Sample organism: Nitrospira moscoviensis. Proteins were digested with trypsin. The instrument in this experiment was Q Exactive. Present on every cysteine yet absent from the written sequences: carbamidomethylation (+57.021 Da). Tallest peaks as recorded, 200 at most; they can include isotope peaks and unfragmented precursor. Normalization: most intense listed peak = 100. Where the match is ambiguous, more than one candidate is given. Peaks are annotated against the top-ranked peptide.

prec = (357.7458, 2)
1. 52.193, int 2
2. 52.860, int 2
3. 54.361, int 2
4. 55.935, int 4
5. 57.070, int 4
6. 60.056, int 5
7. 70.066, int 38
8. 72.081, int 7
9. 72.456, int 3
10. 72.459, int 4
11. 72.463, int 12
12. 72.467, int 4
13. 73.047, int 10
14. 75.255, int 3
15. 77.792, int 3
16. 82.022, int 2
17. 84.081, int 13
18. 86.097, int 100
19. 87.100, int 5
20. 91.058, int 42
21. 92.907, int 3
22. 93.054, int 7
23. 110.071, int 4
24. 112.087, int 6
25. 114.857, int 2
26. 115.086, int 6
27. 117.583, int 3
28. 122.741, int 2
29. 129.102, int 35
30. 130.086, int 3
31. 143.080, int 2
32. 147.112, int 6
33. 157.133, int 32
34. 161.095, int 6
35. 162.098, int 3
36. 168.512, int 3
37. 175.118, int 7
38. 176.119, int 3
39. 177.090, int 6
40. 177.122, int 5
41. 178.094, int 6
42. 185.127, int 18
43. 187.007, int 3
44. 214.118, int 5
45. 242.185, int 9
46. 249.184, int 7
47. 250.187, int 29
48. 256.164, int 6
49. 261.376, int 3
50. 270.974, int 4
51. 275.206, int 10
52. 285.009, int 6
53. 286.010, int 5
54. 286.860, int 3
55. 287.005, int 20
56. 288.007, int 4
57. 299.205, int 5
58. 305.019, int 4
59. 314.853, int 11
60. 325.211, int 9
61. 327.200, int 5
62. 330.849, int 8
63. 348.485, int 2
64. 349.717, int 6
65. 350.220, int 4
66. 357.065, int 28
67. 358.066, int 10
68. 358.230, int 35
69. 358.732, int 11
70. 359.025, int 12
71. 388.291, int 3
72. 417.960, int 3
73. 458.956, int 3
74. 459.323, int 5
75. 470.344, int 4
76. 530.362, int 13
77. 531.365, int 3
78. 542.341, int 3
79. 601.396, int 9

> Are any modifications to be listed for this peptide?
Modifications to report: none.

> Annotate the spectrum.
147.112 = y1 +K, 275.206 = y2 +K, 388.291 = y3 +L, 459.323 = y4 +A, 530.362 = y5 +A, 601.396 = y6 +A, 185.127 = b2 +LA, 256.164 = b3 +A, 327.200 = b4 +A, 129.102 = y1-H2O, 130.086 = y1-NH3, 157.133 = a2, 299.205 = a4, 214.118 = int(AAA), 84.081 = Imm-K-NH3, 86.097 = Imm-L/I, 87.100 = Imm-L/I isotope, 531.365 = y5 isotope

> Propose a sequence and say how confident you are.
1. LAAALKK (99%)

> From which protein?
Dienelactone hydrolase-like enzyme (NITMOv2_1414, A0A0K2GA41), residues 182 to 188.

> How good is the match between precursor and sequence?
The error is -4.1 ppm relative to the theoretical m/z of 357.7473.

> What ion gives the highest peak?
At m/z 86.097: Imm-L/I, corresponding to the immonium ion of leucine or isoleucine.